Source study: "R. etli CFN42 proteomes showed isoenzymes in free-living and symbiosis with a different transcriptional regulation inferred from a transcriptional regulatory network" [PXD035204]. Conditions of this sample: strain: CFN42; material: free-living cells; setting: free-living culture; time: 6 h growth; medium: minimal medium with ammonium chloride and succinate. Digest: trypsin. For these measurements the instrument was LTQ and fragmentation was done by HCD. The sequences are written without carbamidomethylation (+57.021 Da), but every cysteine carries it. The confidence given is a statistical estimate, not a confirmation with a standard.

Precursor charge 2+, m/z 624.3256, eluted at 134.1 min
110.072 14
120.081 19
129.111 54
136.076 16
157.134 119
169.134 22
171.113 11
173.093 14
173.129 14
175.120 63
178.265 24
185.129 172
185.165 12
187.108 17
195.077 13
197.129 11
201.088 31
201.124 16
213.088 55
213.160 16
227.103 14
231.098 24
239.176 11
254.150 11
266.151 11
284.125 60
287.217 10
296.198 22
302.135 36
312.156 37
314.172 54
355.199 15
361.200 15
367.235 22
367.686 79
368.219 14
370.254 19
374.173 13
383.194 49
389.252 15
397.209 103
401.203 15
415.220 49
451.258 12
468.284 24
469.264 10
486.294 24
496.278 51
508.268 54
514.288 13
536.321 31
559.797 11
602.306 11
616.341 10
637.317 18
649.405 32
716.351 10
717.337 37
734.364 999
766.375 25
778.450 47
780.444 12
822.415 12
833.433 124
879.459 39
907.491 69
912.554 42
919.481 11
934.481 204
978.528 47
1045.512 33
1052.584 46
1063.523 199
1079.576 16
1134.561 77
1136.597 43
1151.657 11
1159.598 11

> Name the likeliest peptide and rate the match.
1) LAETVPEFWR (confident, 99%)

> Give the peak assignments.
immonium F (120.081), a2 (157.134), internal-VP-CO (169.134), internal-AE-CO (173.093), internal-TV-CO (173.129), y1 (175.120), b2 (185.129), internal-VP (197.129), internal-AE (201.088), internal-TV (201.124), internal-ET-H2O (213.088), internal-PE (227.103), internal-ET (231.098), internal-AET-H2O (284.125), internal-AET (302.135), b3 (314.172), y2 (361.200), y5^2 (367.686), internal-PEF (374.173), b4-H2O (397.209), internal-AETV (401.203), b4 (415.220), a5 (486.294), b5-H2O (496.278), y3 (508.268), b5 (514.288), y4 (637.317), y5-H2O (716.351), y5-NH3 (717.337), y5 (734.364), y6 (833.433), y7 (934.481), y8-H2O (1045.512), y8 (1063.523), y9 (1134.561)